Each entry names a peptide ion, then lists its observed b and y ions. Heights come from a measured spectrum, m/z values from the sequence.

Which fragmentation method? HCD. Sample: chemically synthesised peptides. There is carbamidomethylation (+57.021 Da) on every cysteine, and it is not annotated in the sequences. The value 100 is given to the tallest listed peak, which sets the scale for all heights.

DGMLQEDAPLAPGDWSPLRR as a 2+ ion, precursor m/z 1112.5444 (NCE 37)
175.119 28 y1
304.096 28 b3
417.180 11 b4
541.357 4 y4
577.807 6 y10(2+)
628.389 3 y5
634.349 4 y11(2+)
682.875 19 y12(2+)
718.394 100 y13(2+)
789.308 6 b7
814.468 40 y6
860.345 3 b8
1026.520 3 y18(2+)
1055.031 35 y19(2+)
1083.569 12 y9
1364.743 6 y12

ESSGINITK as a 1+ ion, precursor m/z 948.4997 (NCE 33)
147.113 12 y1
217.082 4 b2
248.160 62 y2
304.114 3 b3
361.135 35 b4
361.245 33 y3
474.219 36 b5
475.287 100 y4
588.262 56 b6
588.372 16 y5
645.393 17 y6
701.346 30 b7
732.425 21 y7
802.394 9 b8
819.457 12 y8

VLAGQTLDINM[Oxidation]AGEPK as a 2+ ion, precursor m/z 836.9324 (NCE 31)
147.113 24 y1
213.160 100 b2
244.166 93 y2
284.197 23 b3
341.218 11 b4
430.230 21 y4
469.277 11 b5
501.267 18 y5
570.325 12 b6
648.302 13 y6
762.345 53 y7
787.398 7 y15(2+)
875.429 39 y8
990.456 71 y9
1103.540 47 y10
1204.588 63 y11
1332.646 13 y12
1389.668 33 y13
1460.705 28 y14

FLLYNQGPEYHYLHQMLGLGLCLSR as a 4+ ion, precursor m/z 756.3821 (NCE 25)
175.119 5 y1
261.160 100 b2
268.136 3 y4(2+)
324.679 4 y5(2+)
353.189 1 y6(2+)
374.244 27 b3
409.731 2 y7(2+)
438.242 1 y8(2+)
535.266 13 y4
537.307 4 b4
624.334 2 y11(2+)
635.309 3 b15(3+)
648.350 6 y5
651.350 2 b5
654.334 4 y16(3+)
678.989 4 b16(3+)
692.863 2 y12(2+)
705.371 25 y6
716.684 6 b17(3+)
729.699 3 y18(3+)
735.691 6 b18(3+)
748.707 10 y19(3+)
779.409 3 b6
791.393 8 y20(3+)
792.393 5 b20(3+)
818.455 6 y7
830.088 39 b21(3+)
875.477 19 y8
883.762 52 y22(3+)
888.431 11 b14(2+)
899.466 4 y15(2+)
921.456 88 y23(3+)
959.151 6 y24(3+)
988.561 7 y9
1094.046 6 y18(2+)
1119.601 3 y10
1122.556 9 y19(2+)
1186.586 2 y20(2+)

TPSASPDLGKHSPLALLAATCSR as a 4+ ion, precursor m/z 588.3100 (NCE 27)
175.119 2 y1
199.108 10 b2
262.118 4 y4(2+)
262.151 4 y2
286.140 2 b3
297.637 5 y5(2+)
333.155 2 y6(2+)
357.177 4 b4
389.697 8 y7(2+)
422.182 15 y3
444.209 8 b5
487.256 21 b15(3+)
523.229 52 y4
524.951 41 b16(3+)
562.646 22 b17(3+)
586.325 14 b18(3+)
594.266 80 y5
630.342 2 y12(2+)
656.289 8 b7
665.304 100 y6
694.862 5 b14(2+)
730.381 39 b15(2+)
769.373 4 b8
778.388 35 y7
786.923 70 b16(2+)
843.465 16 b17(2+)
878.983 4 b18(2+)
891.472 3 y8

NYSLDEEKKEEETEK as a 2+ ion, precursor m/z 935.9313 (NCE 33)
147.113 26 y1
276.155 15 y2
278.114 100 b2
365.146 34 b3
377.203 39 y3
506.246 14 y4
593.257 12 b5
635.288 24 y5
697.320 15 y11(2+)
753.862 14 y12(2+)
764.331 25 y6
797.378 90 y13(2+)
862.878 19 b14(2+)
878.910 31 y14(2+)
892.426 38 y7
1020.521 27 y8
1107.532 12 b9
1149.563 13 y9
1278.606 29 y10
1365.617 11 b11
1393.633 35 y11
1494.659 11 b12
1506.717 23 y12
1593.749 31 y13

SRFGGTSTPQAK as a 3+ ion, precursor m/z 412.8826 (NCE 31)
147.113 7 y1
218.150 14 y2
222.134 19 y4(2+)
224.619 1 b4(2+)
244.140 7 b2
253.130 1 b5(2+)
272.658 2 y5(2+)
303.653 2 b6(2+)
346.208 8 y3
347.169 1 b7(2+)
391.209 3 b3
395.209 6 y8(2+)
443.261 100 y4
446.220 1 b9(2+)
448.230 9 b4
505.252 38 b5
510.249 1 b10(2+)
544.309 14 y5
606.299 15 b6
631.341 12 y6
693.331 9 b7
794.379 2 b8